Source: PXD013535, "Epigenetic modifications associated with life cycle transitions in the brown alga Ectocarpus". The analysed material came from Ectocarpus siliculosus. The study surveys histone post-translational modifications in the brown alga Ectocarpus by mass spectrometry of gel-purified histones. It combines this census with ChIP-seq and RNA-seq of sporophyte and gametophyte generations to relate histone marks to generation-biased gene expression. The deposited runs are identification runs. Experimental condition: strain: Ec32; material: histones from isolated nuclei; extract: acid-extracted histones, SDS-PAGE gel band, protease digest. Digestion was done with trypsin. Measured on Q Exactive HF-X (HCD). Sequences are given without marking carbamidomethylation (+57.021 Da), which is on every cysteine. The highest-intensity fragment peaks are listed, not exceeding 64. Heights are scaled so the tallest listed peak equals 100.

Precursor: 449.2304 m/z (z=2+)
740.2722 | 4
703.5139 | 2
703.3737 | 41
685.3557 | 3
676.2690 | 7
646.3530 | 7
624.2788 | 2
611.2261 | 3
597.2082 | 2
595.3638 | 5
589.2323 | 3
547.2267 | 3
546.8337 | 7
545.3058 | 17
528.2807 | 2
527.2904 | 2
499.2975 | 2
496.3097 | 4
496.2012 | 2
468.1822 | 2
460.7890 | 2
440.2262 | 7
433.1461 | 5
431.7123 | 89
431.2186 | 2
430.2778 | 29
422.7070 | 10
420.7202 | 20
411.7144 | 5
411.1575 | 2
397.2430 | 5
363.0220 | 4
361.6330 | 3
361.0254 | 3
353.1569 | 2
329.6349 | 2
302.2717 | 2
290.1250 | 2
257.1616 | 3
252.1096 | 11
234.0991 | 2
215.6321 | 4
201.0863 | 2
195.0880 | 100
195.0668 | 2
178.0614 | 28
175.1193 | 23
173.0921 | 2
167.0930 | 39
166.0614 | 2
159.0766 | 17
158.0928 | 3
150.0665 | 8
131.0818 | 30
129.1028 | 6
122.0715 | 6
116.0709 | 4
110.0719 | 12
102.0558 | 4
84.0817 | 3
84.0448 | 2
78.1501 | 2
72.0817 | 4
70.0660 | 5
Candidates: {"GHGTN[+0.9840]GVVR": 0.99}
Modifications: deamidation on N5
Matched intensity: 60%
Bond coverage: 7 of 8
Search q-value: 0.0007
Species: Ectocarpus siliculosus
Neutral mass: 896.446 Da
Stretches of unproven order: G6-V7
Labelled peaks: y1 175.1193 | y4 430.2778 | y5 545.3058 | y6 646.3530 | y7 703.3737 | y8++ 420.7202 | b2 195.0880 | b3 252.1096 | b4 353.1569 | b5 468.1822 | b7 624.2788 | y1-NH3 158.0928 | y2-NH3 257.1616 | y5-NH3 528.2807 | y8-H2O++ 411.7144 | b3-H2O 234.0991 | a2 167.0930 | parent-H2O++ 440.2262 | internal-GT-CO 131.0818 | internal-GT 159.0766 | immonium V 72.0817 | immonium H 110.0719